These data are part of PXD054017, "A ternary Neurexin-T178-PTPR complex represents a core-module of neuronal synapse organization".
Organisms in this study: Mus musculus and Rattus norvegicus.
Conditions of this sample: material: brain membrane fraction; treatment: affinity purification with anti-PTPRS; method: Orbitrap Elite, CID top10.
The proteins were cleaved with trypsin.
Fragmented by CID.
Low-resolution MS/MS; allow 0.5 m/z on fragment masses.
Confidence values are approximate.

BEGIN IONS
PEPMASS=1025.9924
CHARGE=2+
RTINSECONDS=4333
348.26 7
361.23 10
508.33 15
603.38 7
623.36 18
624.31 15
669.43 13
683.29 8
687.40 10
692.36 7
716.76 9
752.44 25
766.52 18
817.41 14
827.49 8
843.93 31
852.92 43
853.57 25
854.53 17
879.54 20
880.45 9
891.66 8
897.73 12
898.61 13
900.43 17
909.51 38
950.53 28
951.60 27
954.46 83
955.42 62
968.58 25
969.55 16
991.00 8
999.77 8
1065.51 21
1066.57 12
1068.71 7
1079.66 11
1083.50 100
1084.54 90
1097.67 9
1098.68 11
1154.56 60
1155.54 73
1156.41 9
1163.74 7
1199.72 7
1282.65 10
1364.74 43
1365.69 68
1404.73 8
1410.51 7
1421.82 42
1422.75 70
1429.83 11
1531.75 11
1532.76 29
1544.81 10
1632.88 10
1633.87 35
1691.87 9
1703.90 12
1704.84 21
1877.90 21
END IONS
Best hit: AYIAT(-18.01)QGPLAETTEDFWR
Chance of being right: 85%
Alternative assignments: something unlisted, 15%
Mods: dehydration on T5
Formula: C94H135N23O29
Monoisotopic mass: 2049.9796 Da
Stretches of unproven order: A1-I3, T5-Q6, P8-L9, W17-R18
Fragment ions: 348.26 = b3, 361.23 = y2, 508.33 = y3, 623.36 = y4, 669.43 = b7-H2O, 683.29 = y11++, 687.40 = b7, 752.44 = y5, 766.52 = b8-H2O or y13-H2O++, 853.57 = y6, 854.53 = y6 isotope, 879.54 = b9-H2O, 880.45 = b9-H2O isotope, 950.53 = b10-H2O, 954.46 = y7, 955.42 = y7 isotope, 968.58 = b10, 969.55 = b10 isotope, 1065.51 = y8-H2O, 1066.57 = y8-H2O isotope, 1079.66 = b11-H2O, 1083.50 = y8, 1097.67 = b11, 1154.56 = y9, 1282.65 = b13-NH3, 1364.74 = y11, 1404.73 = y12-NH3, 1421.82 = y12, 1531.75 = y13-H2O, 1532.76 = y13-NH3, 1632.88 = y14, 1703.90 = y15